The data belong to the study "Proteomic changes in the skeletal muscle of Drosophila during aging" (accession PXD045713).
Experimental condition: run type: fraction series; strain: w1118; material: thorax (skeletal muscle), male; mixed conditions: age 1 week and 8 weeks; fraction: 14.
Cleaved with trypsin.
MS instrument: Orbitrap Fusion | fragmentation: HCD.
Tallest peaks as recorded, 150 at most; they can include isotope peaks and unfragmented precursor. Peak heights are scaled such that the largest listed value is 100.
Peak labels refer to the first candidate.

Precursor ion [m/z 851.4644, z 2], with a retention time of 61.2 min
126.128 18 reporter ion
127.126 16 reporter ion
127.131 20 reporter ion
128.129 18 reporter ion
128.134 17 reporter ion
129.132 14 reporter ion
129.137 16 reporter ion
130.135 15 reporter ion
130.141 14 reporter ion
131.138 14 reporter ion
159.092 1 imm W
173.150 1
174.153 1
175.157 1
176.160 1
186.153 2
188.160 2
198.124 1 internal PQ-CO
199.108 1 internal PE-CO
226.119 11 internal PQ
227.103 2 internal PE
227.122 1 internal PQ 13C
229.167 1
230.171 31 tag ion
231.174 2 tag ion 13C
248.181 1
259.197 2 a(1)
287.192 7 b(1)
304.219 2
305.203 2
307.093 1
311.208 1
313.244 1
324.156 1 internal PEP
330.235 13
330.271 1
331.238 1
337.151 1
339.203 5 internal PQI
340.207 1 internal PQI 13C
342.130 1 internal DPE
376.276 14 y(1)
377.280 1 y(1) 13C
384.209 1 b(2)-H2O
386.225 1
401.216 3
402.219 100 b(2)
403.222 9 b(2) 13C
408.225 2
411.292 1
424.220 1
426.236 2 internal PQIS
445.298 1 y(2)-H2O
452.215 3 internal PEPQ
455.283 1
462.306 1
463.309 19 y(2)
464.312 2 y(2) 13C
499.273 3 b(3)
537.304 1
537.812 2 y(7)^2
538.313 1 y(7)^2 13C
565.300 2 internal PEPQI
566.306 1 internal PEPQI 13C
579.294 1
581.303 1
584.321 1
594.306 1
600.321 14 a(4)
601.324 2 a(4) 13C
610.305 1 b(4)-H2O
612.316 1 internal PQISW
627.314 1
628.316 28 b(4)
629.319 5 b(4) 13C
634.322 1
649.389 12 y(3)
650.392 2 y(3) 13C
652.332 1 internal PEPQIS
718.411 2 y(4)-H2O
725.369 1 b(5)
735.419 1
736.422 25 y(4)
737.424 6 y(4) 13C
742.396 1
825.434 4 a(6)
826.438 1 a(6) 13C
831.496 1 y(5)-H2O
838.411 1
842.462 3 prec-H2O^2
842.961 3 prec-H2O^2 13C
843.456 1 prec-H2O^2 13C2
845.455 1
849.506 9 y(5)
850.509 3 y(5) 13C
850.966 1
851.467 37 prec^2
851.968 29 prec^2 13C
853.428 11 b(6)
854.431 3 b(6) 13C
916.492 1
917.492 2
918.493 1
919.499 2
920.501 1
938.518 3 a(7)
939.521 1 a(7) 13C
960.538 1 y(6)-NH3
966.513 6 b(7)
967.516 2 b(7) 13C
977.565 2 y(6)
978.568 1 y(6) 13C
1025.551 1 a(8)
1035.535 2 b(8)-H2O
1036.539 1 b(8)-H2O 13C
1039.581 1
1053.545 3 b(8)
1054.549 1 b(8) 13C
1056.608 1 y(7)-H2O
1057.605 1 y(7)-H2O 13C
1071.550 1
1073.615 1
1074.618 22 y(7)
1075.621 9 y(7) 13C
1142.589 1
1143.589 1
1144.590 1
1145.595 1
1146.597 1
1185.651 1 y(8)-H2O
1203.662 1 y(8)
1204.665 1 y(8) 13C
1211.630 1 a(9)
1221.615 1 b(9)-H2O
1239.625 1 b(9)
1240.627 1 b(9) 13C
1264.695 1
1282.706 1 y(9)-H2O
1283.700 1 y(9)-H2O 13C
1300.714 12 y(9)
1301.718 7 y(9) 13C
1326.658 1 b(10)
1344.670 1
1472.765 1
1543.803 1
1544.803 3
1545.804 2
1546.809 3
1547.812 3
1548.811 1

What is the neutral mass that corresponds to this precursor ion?
Mass (neutral) 1700.914 Da, computed as (m/z − 1.00728) × 2.

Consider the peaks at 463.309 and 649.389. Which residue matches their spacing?
Gap 186.080: tryptophan (W), residue mass 186.079.

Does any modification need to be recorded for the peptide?
Yes, the following: a TMT 6/10/11-plex tag on the N-terminus and a TMT 6/10/11-plex tag on K11.

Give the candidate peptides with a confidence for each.
[TMT6plex]-GDPEPQISWSK[TMT6plex] (0.99)

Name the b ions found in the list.
b1, b2, b3, b4, b5, b6, b7, b8, b9 and b10.

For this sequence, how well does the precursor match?
Referenced to the computed m/z of 851.4642, the error is +0.2 ppm.